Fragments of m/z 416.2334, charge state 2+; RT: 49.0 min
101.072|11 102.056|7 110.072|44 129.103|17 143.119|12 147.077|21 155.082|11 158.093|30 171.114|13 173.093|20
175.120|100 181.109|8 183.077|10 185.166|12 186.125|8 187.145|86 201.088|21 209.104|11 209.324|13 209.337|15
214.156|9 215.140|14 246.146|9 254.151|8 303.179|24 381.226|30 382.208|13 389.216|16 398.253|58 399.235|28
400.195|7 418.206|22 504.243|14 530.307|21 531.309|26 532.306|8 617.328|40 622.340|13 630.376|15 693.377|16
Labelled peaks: y(4) = 389.216, y(5) = 504.243, y(6) = 617.328, b(2) = 215.140, y(1)-H2O = 129.103, y(2)-H2O = 186.125, a(2) = 187.145, imm(Q) = 101.072
Candidate peptides:
1. TIIDGQGK, probability 90%
Mods: none
Formula: C35H62N10O13
Explained intensity: 24%
Backbone bonds with an ion: 3 of 7
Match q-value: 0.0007
Source protein: Apolipophorins (apolpp, Q9V496)
Location: 1981-1988
Protein's organism: Drosophila melanogaster
Order not fixed by the main ion series: T1-I2, G5-K8

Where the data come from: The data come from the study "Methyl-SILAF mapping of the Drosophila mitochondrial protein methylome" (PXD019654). Material from Drosophila melanogaster was analysed. enzyme=trypsin. The peptide ions were fragmented by HCD.